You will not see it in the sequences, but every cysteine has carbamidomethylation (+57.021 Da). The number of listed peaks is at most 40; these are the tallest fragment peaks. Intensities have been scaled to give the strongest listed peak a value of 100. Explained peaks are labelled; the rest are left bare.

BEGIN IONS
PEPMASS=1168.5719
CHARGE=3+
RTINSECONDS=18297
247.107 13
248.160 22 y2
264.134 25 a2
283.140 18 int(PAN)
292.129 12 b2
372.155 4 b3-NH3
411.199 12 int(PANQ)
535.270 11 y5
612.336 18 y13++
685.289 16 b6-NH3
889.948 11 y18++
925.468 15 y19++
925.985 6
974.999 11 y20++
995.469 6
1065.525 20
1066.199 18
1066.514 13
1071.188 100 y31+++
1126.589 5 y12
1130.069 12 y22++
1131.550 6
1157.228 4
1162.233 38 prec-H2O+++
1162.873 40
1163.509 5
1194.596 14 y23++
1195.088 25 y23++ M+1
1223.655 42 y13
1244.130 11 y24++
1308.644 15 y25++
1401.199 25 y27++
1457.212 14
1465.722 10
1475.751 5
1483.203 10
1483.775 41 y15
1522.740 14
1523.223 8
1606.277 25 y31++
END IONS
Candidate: QYPANQGQEVEYFVAGTHPYPPGPGVALTADTK as its M+1 isotope (leaning)
Observed mass: 3502.694 Da (M+1 peak)

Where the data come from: In terms of species, the sample is from Homo sapiens. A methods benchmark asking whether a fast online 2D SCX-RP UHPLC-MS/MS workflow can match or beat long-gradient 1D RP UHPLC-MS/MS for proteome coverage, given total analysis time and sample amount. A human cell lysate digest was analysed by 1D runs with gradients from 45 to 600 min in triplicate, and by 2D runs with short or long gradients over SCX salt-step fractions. Recorded for this sample: material: cell lysate tryptic digest; method: 1D RP UHPLC-MS/MS, 600 min gradient. Proteins were digested with trypsin. MS/MS fragmentation: HCD.